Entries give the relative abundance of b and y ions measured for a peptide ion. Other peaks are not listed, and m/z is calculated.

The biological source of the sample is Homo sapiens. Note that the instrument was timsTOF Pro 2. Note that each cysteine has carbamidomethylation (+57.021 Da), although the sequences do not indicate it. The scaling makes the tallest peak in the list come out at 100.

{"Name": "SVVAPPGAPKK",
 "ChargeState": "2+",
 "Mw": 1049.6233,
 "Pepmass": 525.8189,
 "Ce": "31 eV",
 "peakList": {"864.53": [51, "y9"],"765.46": [67, "y8"],"694.42": [100, "y7"],"597.37": [80, "y6"],"500.32": [33, "y5"],"443.30": [95, "y4"],"372.26": [71, "y3"],"286.18": [56, "b3"]}}

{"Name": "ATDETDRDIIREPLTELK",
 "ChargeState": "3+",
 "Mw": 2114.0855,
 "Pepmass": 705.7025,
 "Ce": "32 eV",
 "peakList": {"1130.53": [46, "b10"],"985.00": [32, "b17(2+)"],"972.01": [28, "y16(2+)"],"928.46": [86, "b16(2+)"],"904.36": [33, "b8"],"863.93": [99, "b15(2+)"],"813.41": [17, "b14(2+)"],"756.87": [60, "b13(2+)"],"741.94": [69, "y12(2+)"],"708.34": [58, "b12(2+)"],"700.42": [48, "y6"],"643.82": [12, "b11(2+)"],"633.24": [37, "b6"],"606.37": [62, "y10(2+)"],"509.23": [15, "b9(2+)"],"493.29": [67, "y8(2+)"],"490.29": [12, "y4"],"452.69": [48, "b8(2+)"],"417.16": [68, "b4"],"288.12": [100, "b3"],"260.20": [63, "y2"]}}

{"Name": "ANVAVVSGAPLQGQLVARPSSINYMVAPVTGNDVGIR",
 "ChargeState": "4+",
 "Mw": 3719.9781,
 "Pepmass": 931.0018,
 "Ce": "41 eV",
 "peakList": {"1584.34": [10, "y31(2+)"],"1476.79": [7, "y28(2+)"],"1405.78": [5, "b15"],"1347.72": [5, "b27(2+)"],"1328.70": [5, "y13"],"1307.69": [12, "y25(2+)"],"1279.18": [5, "y24(2+)"],"1262.67": [27, "b25(2+)"],"1215.15": [29, "y23(2+)"],"1197.66": [27, "y12"],"1197.15": [21, "b24(2+)"],"1115.62": [10, "b23(2+)"],"1109.08": [6, "y21(2+)"],"1107.62": [14, "b12"],"1098.59": [34, "y11"],"1058.60": [25, "b22(2+)"],"1027.55": [100, "y10"],"930.50": [33, "y9"],"915.02": [19, "b19(2+)"],"866.50": [12, "b18(2+)"],"831.43": [47, "y8"],"769.42": [23, "b9"],"730.38": [45, "y7"],"698.38": [5, "b8"],"673.36": [11, "y6"],"641.36": [11, "b7"],"559.32": [36, "y5"],"554.33": [39, "b6"],"549.80": [30, "y11(2+)"],"514.28": [36, "y10(2+)"],"465.75": [12, "y9(2+)"],"455.26": [43, "b5"],"444.29": [21, "y4"],"416.22": [44, "y8(2+)"],"356.19": [68, "b4"],"345.22": [18, "y3"],"285.16": [50, "b3"]}}

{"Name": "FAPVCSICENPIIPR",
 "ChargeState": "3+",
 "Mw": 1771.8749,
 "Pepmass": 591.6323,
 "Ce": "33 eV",
 "peakList": {"1111.59": [69, "y9"],"662.30": [94, "b6"],"595.39": [31, "y5"],"498.34": [100, "y4"],"385.26": [81, "y3"]}}

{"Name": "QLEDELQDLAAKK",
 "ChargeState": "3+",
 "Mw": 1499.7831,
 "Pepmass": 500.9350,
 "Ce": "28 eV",
 "peakList": {"1130.61": [21, "y10"],"773.45": [38, "y7"],"645.39": [47, "y6"],"565.81": [100, "y10(2+)"],"530.37": [66, "y5"],"486.22": [22, "b4"],"443.77": [100, "y8(2+)"],"417.28": [25, "y4"],"387.23": [22, "y7(2+)"],"371.19": [40, "b3"],"346.24": [62, "y3"],"275.21": [72, "y2"],"147.11": [85, "y1"]}}

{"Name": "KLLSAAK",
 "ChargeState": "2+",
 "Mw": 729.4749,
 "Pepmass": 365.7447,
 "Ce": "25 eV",
 "peakList": {"602.39": [95, "y6"],"584.38": [23, "b6"],"513.34": [25, "b5"],"489.30": [100, "y5"],"376.22": [13, "y4"],"289.19": [47, "y3"],"218.15": [58, "y2"]}}

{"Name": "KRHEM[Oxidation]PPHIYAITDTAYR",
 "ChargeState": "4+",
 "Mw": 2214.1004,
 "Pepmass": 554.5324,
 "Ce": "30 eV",
 "peakList": {"1376.69": [4, "b11"],"1029.50": [10, "b8"],"910.46": [14, "y8"],"853.43": [18, "b14(2+)"],"839.43": [13, "y7"],"795.39": [16, "b6"],"726.34": [21, "y6"],"698.34": [18, "b5"],"688.85": [24, "b11(2+)"],"653.33": [10, "b10(2+)"],"625.29": [9, "y5"],"571.80": [100, "b9(2+)"],"551.30": [36, "b4"],"537.27": [12, "y9(2+)"],"515.26": [17, "b8(2+)"],"510.27": [34, "y4"],"409.22": [13, "y3"],"398.20": [29, "b6(2+)"],"338.18": [26, "y2"]}}

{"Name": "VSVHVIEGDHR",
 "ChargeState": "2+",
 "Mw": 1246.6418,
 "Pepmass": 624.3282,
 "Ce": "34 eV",
 "peakList": {"1148.58": [13, "y10"],"1073.54": [5, "b10"],"962.48": [38, "y8"],"936.48": [23, "b9"],"825.42": [40, "y7"],"726.35": [46, "y6"],"635.39": [29, "b6"],"613.27": [45, "y5"],"522.30": [13, "b5"],"484.23": [23, "y4"],"423.24": [100, "b4"],"312.18": [40, "y2"]}}

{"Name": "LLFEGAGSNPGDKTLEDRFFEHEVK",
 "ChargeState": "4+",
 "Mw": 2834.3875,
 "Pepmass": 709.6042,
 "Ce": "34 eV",
 "peakList": {"1231.58": [48, "y22(2+)"],"1167.06": [12, "y21(2+)"],"1158.54": [39, "b12"],"1103.03": [59, "y19(2+)"],"1074.52": [43, "y18(2+)"],"1043.52": [56, "b11"],"973.98": [61, "y16(2+)"],"925.46": [56, "y15(2+)"],"839.43": [28, "y13(2+)"],"788.39": [12, "y6"],"775.39": [14, "y12(2+)"],"724.86": [11, "y11(2+)"],"688.37": [25, "b7"],"668.32": [62, "y10(2+)"],"641.33": [65, "y5"],"631.34": [12, "b6"],"603.80": [61, "y9(2+)"],"546.29": [66, "y8(2+)"],"512.28": [23, "y4"],"503.29": [24, "b4"],"375.22": [43, "y3"],"374.24": [42, "b3"],"246.18": [100, "y2"],"227.18": [25, "b2"]}}

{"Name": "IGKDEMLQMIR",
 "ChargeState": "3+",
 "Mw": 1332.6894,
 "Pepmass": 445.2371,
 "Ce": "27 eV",
 "peakList": {"1035.50": [58, "y8"],"920.47": [6, "y7"],"791.43": [8, "y6"],"674.32": [37, "b6"],"660.39": [37, "y5"],"610.81": [26, "y10(2+)"],"547.30": [100, "y4"],"543.28": [17, "b5"],"419.24": [36, "y3"],"414.23": [28, "b4"],"396.22": [17, "y6(2+)"],"288.20": [60, "y2"]}}

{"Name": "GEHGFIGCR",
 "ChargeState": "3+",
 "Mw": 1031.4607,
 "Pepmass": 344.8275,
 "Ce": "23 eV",
 "peakList": {"709.35": [15, "y6"],"528.22": [27, "b5"],"505.26": [22, "y4"],"488.23": [13, "y8(2+)"],"392.17": [100, "y3"],"381.15": [43, "b4"],"335.15": [49, "y2"],"324.13": [19, "b3"]}}

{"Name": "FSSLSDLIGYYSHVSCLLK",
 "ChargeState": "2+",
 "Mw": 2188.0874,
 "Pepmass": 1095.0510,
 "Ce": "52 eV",
 "peakList": {"1667.85": [16, "y14"],"1552.82": [16, "y13"],"1326.65": [94, "y11"],"943.50": [40, "y8"],"750.37": [100, "b7"],"637.28": [93, "b6"],"533.31": [15, "y4"],"373.28": [54, "y3"]}}

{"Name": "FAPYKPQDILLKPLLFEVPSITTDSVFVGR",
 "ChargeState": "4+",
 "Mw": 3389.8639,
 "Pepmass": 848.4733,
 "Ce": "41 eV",
 "peakList": {"1457.30": [37, "b26(2+)"],"1278.67": [74, "y12"],"1060.55": [35, "b9"],"1057.11": [100, "b18(2+)"],"981.50": [18, "y9"],"664.38": [42, "y6"],"639.84": [44, "y12(2+)"]}}